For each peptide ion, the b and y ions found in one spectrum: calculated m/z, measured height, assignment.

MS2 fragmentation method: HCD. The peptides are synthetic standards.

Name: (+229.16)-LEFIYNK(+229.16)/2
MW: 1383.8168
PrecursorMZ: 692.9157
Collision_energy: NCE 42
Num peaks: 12
343.254 59 b1+
376.276 55 y1+
472.297 100 b2+
490.319 43 y2+
619.365 75 b3+
653.382 53 y3+
732.449 39 b4+
766.466 18 y4+
895.513 13 b5+
913.534 14 y5+
1009.556 5 b6+
1042.577 13 y6+

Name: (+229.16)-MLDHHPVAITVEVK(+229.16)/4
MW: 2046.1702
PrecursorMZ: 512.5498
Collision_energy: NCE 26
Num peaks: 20
238.176 10 y2++
302.697 2 y3++
352.231 2 y4++
376.276 100 y1+
377.537 2 b8+++
432.223 8 b5++
448.915 8 b10+++
475.344 77 y2+
480.750 3 b6++
530.284 16 b7++
565.803 39 b8++
589.322 15 b3+
604.387 59 y3+
622.345 46 b9++
672.868 46 b10++
703.455 8 y4+
722.403 15 b11++
726.381 5 b4+
786.924 44 b12++
863.440 13 b5+

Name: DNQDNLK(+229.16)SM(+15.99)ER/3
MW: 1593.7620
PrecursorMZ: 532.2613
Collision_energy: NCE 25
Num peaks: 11
175.119 12 y1+
230.077 22 b2+
304.162 14 y2+
358.136 9 b3+
448.247 43 y5++
473.163 5 b4+
504.789 19 y6++
538.229 36 y4+
561.811 47 y7++
619.324 100 y8++
683.353 72 y9++

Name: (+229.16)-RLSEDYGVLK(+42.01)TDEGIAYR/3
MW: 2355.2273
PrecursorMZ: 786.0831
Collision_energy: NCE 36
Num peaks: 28
175.119 30 y1+
293.697 3 b3++
338.182 10 y2+
358.219 8 b4++
386.271 6 b1+
409.219 19 y3+
415.732 100 b5++
497.264 10 b6++
522.303 4 y4+
525.775 74 b7++
575.309 38 b8++
579.325 40 y5+
631.851 19 b9++
708.367 64 y6+
715.430 5 b4+
716.904 10 b10++
823.394 35 y7+
824.941 6 b12++
830.457 33 b5+
889.462 3 b13++
917.973 4 b14++
924.442 66 y8+
993.520 4 b6+
1050.542 39 b7+
1094.548 39 y9+
1149.610 24 b8+
1207.632 20 y10+
1262.694 8 b9+

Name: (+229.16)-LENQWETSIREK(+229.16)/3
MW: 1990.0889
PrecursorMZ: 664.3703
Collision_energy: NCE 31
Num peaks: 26
331.213 3 y3++
343.254 19 b1+
376.276 22 y1+
387.755 5 y4++
431.271 7 y5++
472.297 21 b2+
481.795 100 y6++
505.318 24 y2+
546.317 4 y7++
586.340 11 b3+
639.356 10 y8++
661.419 2 y3+
703.385 9 y9++
714.398 40 b4+
743.896 11 b10++
760.407 33 y10++
808.418 11 b11++
824.928 41 y11++
861.536 2 y5+
900.478 19 b5+
962.583 5 y6+
1029.520 41 b6+
1091.626 4 y7+
1130.568 5 b7+
1217.600 4 b8+
1330.684 1 b9+

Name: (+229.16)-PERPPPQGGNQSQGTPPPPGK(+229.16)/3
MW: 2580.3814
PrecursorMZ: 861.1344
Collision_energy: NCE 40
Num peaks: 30
265.679 19 y3++
314.205 50 y4++
362.731 27 y5++
376.276 8 y1+
411.258 13 y6++
433.297 14 y2+
452.266 1 b6++
456.266 6 b2+
516.295 2 b7++
530.350 63 y3+
573.317 1 b9++
612.367 15 b3+
627.403 100 y4+
630.338 7 b10++
694.368 14 b11++
709.419 1 b4+
724.456 40 y5+
737.884 10 b12++
801.913 10 b13++
821.508 23 y6+
830.424 14 b14++
880.948 6 b15++
1031.583 3 b7+
1088.605 1 b8+
1145.626 2 b9+
1259.669 4 b10+
1387.728 2 b11+
1474.760 2 b12+
1659.840 1 b14+
1760.888 1 b15+

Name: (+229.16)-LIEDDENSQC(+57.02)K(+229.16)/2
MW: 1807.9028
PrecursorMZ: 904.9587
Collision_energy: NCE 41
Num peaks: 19
343.254 100 b1+
376.276 29 y1+
456.338 31 b2+
536.306 32 y2+
585.381 17 b3+
664.365 10 y3+
700.408 28 b4+
751.397 13 y4+
815.435 35 b5+
865.440 8 y5+
944.477 9 b6+
994.482 7 y6+
1058.520 8 b7+
1109.509 5 y7+
1145.552 3 b8+
1224.536 3 y8+
1273.611 2 b9+
1353.579 3 y9+
1466.663 2 y10+

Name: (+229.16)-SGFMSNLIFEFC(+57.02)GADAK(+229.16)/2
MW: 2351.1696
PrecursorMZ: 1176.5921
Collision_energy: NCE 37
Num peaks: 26
317.202 16 b1+
374.224 22 b2+
376.276 37 y1+
447.313 100 y2+
521.292 46 b3+
562.340 19 y3+
633.377 8 y4+
652.333 29 b4+
690.398 19 y5+
739.365 25 b5+
807.413 2 y12++
850.429 17 y6+
853.408 81 b6+
966.492 59 b7+
997.497 20 y7+
1079.576 32 b8+
1126.540 11 y8+
1226.644 11 b9+
1273.608 21 y9+
1355.687 11 b10+
1386.693 8 y10+
1499.777 3 y11+
1502.755 2 b11+
1613.819 1 y12+
1700.852 2 y13+
1905.871 2 b15+

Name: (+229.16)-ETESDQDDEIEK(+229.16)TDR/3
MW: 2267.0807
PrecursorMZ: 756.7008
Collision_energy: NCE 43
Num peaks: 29
175.119 100 y1+
290.146 8 y2+
359.213 46 b1+
374.729 16 y4++
391.194 10 y3+
439.251 4 y5++
460.260 22 b2+
495.793 11 y6++
560.314 19 y7++
589.303 33 b3+
617.827 13 y8++
675.341 2 y9++
676.335 15 b4+
739.370 4 y10++
748.451 4 y4+
791.362 37 b5+
840.400 1 y12++
877.494 5 y5+
919.421 3 b6+
955.445 1 y14++
990.578 3 y6+
1034.448 7 b7+
1047.492 3 b14++
1119.621 3 y7+
1149.474 10 b8+
1234.648 2 y8+
1278.517 4 b9+
1349.675 1 y9+
1520.644 1 b11+

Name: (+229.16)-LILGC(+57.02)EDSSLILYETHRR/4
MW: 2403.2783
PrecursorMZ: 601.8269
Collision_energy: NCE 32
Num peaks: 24
175.119 15 y1+
331.220 1 y2+
343.254 25 b1+
349.688 1 y5++
431.220 5 y6++
456.338 87 b2+
468.279 2 y3+
487.762 15 y7++
544.304 30 y8++
569.422 58 b3+
593.621 7 y14+++
600.846 20 y9++
626.444 68 b4+
644.362 37 y10++
687.878 68 y11++
745.392 100 y12++
786.474 25 b5+
809.913 86 y13++
861.433 3 y6+
889.928 20 y14++
915.517 5 b6+
918.439 27 y15++
974.517 2 y7+
1030.544 3 b7+

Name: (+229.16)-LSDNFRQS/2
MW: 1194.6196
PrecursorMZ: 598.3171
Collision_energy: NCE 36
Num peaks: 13
234.108 9 y2+
343.254 33 b1+
390.210 9 y3+
430.286 20 b2+
481.766 64 b6++
537.278 14 y4+
545.313 100 b3+
545.796 21 b7++
651.321 97 y5+
659.356 77 b4+
766.348 13 y6+
806.425 42 b5+
853.380 48 y7+